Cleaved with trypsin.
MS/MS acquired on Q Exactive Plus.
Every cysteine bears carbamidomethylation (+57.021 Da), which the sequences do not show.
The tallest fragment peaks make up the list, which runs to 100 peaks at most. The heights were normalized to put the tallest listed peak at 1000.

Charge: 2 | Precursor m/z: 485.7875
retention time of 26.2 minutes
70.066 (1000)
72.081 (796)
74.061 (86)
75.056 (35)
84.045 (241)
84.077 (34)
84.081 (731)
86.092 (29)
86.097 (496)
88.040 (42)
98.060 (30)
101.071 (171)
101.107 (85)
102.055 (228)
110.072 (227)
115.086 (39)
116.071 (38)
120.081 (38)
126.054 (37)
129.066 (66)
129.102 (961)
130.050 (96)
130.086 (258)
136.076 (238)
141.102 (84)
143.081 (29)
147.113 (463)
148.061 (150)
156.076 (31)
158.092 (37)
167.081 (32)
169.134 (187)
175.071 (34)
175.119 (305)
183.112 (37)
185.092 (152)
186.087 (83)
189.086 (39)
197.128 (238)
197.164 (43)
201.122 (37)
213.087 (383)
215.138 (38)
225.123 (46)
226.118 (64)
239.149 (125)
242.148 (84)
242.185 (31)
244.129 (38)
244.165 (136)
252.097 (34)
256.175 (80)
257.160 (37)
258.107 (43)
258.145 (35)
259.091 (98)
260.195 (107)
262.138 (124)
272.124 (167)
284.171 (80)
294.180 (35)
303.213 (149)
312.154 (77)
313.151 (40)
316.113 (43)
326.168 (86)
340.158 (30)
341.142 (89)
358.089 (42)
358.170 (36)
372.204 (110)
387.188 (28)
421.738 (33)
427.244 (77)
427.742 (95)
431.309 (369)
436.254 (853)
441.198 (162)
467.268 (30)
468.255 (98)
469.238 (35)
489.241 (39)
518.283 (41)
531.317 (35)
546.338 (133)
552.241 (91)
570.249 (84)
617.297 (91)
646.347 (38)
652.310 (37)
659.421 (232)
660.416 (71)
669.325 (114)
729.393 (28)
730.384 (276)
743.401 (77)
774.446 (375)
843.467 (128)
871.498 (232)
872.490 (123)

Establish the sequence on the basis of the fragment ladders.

Taking the precursor at m/z 485.7875 with its charge of 2+, we get a neutral mass of 969.560 Da.

Series: y; read from: C-terminus; start: water plus a proton (19.018):
y1 147.113: +128.095 = K
y2 303.213: +156.100 = R
y3 431.309: +128.096 = K
y4 546.338: +115.029 = D
y5 659.421: +113.083 = L/I
y6 774.446: +115.025 = D
y7 871.498: +97.052 = P
Gap from the last y ion to MH+: 99.07 = V

The b-ion series, read from the N-terminus, with a start of 1.007 (one proton):
b2 197.128: +196.121 = a gap that could be P + V
b3 312.154: +115.026 = D

The matched sequence, VPDLDKRK, has a theoretical mass of 969.561 Da. These steps cannot tell L from I.

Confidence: 99%
Marked peaks:
147.113 → y1
303.213 → y2
431.309 → y3
546.338 → y4
659.421 → y5
774.446 → y6
871.498 → y7
436.254 → y7++
197.128 → b2
312.154 → b3
129.102 → y1-H2O
130.086 → y1-NH3
427.244 → y7-H2O++
427.742 → y7-NH3++
326.168 → b6-NH3++
169.134 → a2
185.092 → internal-PD-CO
213.087 → internal-PD
244.129 → internal-DK
441.198 → internal-PDLD
70.066 → P immonium
72.081 → V immonium
84.081 → K-NH3 immonium
86.097 → L/I immonium
88.040 → D immonium
101.107 → K immonium